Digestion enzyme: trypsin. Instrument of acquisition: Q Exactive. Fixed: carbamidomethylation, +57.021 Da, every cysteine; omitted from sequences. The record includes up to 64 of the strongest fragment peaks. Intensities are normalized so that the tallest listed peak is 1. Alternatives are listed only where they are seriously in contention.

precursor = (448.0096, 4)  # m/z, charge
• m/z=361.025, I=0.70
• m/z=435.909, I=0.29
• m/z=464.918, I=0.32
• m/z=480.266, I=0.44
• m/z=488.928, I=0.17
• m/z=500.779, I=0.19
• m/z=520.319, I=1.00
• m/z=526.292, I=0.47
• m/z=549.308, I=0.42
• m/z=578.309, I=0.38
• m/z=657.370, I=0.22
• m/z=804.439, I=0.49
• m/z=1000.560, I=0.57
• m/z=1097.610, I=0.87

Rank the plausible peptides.
LVLASHAPPVFHPYIK (prob. 0.99)

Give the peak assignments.
520.319 -> y4 | 657.370 -> y5 | 804.439 -> y6 | 1000.560 -> y8 | 500.779 -> y8++ | 1097.610 -> y9 | 549.308 -> y9++ | 435.909 -> y11+++ | 464.918 -> y12+++ | 526.292 -> y14+++ | 578.309 -> int. PPVFH

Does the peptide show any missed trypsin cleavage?
No.

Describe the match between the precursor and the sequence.
theoretical_mz=448.0094; error=+0.4 ppm.

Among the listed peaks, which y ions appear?
y4, y5, y6, y8, y9, y11, y12 and y14.

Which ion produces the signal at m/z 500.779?
m/z 500.779 = y8++; the last 8 residues (PVFHPYIK), charge 2+.